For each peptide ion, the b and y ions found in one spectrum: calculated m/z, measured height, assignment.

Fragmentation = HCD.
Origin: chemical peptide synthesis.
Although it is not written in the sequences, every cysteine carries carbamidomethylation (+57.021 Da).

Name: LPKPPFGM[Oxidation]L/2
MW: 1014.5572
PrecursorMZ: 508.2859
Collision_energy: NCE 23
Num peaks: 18
132.102 16 y1
211.144 68 b2
279.137 17 y2
336.159 19 y3
339.239 80 b3
403.217 6 y7++
436.292 5 b4
442.739 123 b8++
451.744 999 y8++
483.227 6 y4
533.345 6 b5
580.280 10 y5
677.333 210 y6
680.413 30 b6
737.434 25 b7
805.428 171 y7
884.470 29 b8
902.480 223 y8

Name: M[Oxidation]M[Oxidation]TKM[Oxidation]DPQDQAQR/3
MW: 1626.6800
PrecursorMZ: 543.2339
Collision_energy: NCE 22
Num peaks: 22
175.119 50 y1
295.078 69 b2
303.178 41 y2
309.154 10 y5++
374.215 105 y3
393.645 202 b6++
421.709 999 y7++
442.172 56 b7++
502.273 168 y4
506.201 182 b8++
552.741 18 y9++
563.714 162 b9++
616.788 51 y10++
617.300 284 y5
627.744 34 b10++
663.262 16 b11++
667.312 191 y11++
727.291 36 b12++
740.830 42 y12++
745.359 40 y6
786.283 410 b6
842.411 133 y7

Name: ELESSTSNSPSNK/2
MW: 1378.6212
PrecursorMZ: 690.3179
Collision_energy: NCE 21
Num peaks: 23
147.113 112 y1
243.134 495 b2
261.156 108 y2
348.188 107 y3
372.177 407 b3
445.241 999 y4
459.209 127 b4
461.217 51 y9++
504.733 167 y10++
532.273 455 y5
546.241 88 b5
569.255 399 y11++
625.797 96 y12++
646.315 352 y6
647.288 114 b6
733.348 668 y7
834.395 717 y8
848.363 82 b8
921.427 610 y9
935.395 248 b9
1008.459 991 y10
1119.480 71 b11
1137.502 637 y11